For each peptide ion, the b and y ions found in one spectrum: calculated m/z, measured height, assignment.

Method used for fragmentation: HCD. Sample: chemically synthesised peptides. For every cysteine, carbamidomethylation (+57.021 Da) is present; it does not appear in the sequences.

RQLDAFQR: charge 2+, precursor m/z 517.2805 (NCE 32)
175.119 ... 0.40 = y1
285.167 ... 0.04 = b2
292.661 ... 0.01 = b5++
303.178 ... 0.03 = y2
366.195 ... 0.02 = b6++
398.251 ... 0.05 = b3
430.225 ... 0.03 = b7++
450.246 ... 0.03 = y3
513.278 ... 0.93 = b4
521.283 ... 1.00 = y4
584.315 ... 0.29 = b5
636.310 ... 0.10 = y5
731.383 ... 0.34 = b6
749.394 ... 0.16 = y6
859.442 ... 0.27 = b7
877.453 ... 0.32 = y7

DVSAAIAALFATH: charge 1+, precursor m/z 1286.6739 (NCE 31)
156.077 ... 0.35 = y1
215.103 ... 0.04 = b2
257.124 ... 0.32 = y2
302.135 ... 0.03 = b3
328.162 ... 0.27 = y3
373.172 ... 0.14 = b4
444.209 ... 0.67 = b5
475.230 ... 0.60 = y4
557.293 ... 0.42 = b6
588.314 ... 0.38 = y5
628.330 ... 0.66 = b7
659.351 ... 0.33 = y6
699.367 ... 1.00 = b8
730.388 ... 0.33 = y7
812.451 ... 0.43 = b9
843.472 ... 0.10 = y8
914.509 ... 0.06 = y9
959.520 ... 0.14 = b10
985.547 ... 0.02 = y10
1030.557 ... 0.06 = b11
1072.579 ... 0.04 = y11
1131.604 ... 0.02 = b12
1171.647 ... 0.03 = y12

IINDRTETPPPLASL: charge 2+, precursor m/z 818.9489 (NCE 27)
132.102 ... 0.03 = y1
219.134 ... 0.14 = y2
227.175 ... 0.05 = b2
290.171 ... 0.06 = y3
341.218 ... 0.01 = b3
472.246 ... 0.01 = b8++
500.308 ... 0.08 = y5
520.772 ... 0.15 = b9++
569.299 ... 0.46 = b10++
597.361 ... 0.21 = y6
612.346 ... 0.03 = b5
617.825 ... 0.36 = b11++
674.367 ... 0.21 = b12++
694.413 ... 0.83 = y7
709.886 ... 0.47 = b13++
713.394 ... 0.02 = b6
753.402 ... 0.12 = b14++
795.461 ... 0.04 = y8
842.437 ... 0.15 = b7
943.484 ... 1.00 = b8
1040.537 ... 0.04 = b9
1137.590 ... 0.04 = b10
1181.652 ... 0.01 = y11
1234.643 ... 0.01 = b11
1296.679 ... 0.01 = y12
1347.727 ... 0.16 = b12
1410.722 ... 0.04 = y13
1418.764 ... 0.09 = b13

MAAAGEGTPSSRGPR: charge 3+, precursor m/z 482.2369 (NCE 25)
203.085 ... 0.21 = b2
272.172 ... 0.01 = y2
274.122 ... 0.15 = b3
329.193 ... 0.01 = y3
345.159 ... 0.03 = b4
378.709 ... 0.02 = y7++
402.181 ... 0.01 = b5
429.233 ... 0.01 = y8++
457.744 ... 0.12 = y9++
522.265 ... 0.06 = y10++
531.223 ... 0.01 = b6
550.776 ... 0.55 = y11++
586.294 ... 0.43 = y12++
621.813 ... 1.00 = y13++
657.331 ... 0.47 = y14++
756.411 ... 0.01 = y7